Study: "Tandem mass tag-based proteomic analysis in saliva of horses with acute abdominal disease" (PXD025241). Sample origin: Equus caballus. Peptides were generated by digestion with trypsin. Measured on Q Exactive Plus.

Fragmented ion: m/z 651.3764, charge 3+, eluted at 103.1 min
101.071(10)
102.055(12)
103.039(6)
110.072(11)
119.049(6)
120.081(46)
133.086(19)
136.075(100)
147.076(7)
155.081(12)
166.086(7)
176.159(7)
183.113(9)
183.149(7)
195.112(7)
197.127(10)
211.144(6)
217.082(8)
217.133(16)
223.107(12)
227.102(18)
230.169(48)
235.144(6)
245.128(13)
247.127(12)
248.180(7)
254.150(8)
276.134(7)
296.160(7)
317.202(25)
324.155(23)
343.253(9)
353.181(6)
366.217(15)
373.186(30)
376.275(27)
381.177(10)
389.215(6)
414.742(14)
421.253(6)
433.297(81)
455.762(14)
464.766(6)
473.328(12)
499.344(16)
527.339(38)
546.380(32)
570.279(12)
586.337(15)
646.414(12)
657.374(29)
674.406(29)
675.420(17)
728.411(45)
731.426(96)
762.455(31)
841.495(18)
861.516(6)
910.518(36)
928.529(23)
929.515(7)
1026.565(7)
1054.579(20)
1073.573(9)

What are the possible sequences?
[+229.1629]-LNEAALSYVSEIGK[+229.1629], probability 0.99

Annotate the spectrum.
{"102.055": "E immonium", "136.075": "Y immonium", "230.169": "cleaved tag", "343.253": "b1", "376.275": "y1", "433.297": "y2", "546.380": "y3", "586.337": "b3", "657.374": "b4", "675.420": "y4", "728.411": "b5", "762.455": "y5", "841.495": "b6", "861.516": "y6", "910.518": "b7-H2O", "928.529": "b7", "1073.573": "b8-H2O"}

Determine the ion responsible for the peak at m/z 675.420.
At m/z 675.420 the ion is y4, which denotes the last 4 residues (EIGK), charge 1+.

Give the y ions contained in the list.
y1, y2, y3, y4, y5 and y6.

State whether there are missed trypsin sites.
Zero.

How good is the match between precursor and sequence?
m/z (calc) = 651.3750; error = +2.1 ppm.